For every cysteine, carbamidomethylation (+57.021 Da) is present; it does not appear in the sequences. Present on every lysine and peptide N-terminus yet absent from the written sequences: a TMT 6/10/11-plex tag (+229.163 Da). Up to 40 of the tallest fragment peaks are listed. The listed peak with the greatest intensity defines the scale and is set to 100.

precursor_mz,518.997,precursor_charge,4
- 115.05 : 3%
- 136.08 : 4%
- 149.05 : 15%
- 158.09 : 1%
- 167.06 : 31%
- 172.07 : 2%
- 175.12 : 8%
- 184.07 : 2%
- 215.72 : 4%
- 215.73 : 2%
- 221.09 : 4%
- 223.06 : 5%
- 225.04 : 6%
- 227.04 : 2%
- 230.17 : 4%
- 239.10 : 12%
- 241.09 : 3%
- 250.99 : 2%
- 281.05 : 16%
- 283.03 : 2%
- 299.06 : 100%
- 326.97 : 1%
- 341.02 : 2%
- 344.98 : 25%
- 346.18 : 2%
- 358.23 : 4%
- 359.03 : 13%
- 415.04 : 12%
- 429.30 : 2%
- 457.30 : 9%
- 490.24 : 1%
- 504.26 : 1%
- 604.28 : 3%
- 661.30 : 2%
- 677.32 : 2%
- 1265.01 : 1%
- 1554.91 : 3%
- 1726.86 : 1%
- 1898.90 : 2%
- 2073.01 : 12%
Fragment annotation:
b2 457.30
y1 175.12
b1 358.23
intact tag 230.17
y8 604.28
y4 346.18
y9 661.30
a2 429.30
y6 490.24
y1-NH3 158.09
Best candidate: QVPGGGGGGGSGGGGGSGGGGSGGGR (0.90)
PTMs: only the fixed ones
Calculated monoisotopic mass: 2071.9583 Da
Intensity explained: 10%
Bonds covered: 7 of 25
Protein: Signal recognition particle subunit SRP68 (SRP68, Q9UHB9)
Location: 6-31
Organism: Homo sapiens
Measured neutral mass: 2071.959 Da
Residues whose order the peaks leave open: P3-S17, G21-S22

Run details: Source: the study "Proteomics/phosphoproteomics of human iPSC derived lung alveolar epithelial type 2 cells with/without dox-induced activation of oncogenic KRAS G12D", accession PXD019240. Taxon: Homo sapiens. Recorded for this sample: strain: iPSC line with NKX2-1 GFP and SFTPC tdTomato reporters; material: iPSC-derived alveolar epithelial type 2 cells; genotype: doxycycline-inducible KRAS G12D in AAVS1; extract: whole proteome; tmt mix: doxycycline vs vehicle. enzyme=trypsin. Mass spectrometer: Q Exactive HF-X. These are deconvoluted peaks, so an ion of higher charge, the precursor included, can appear at its 1+ m/z.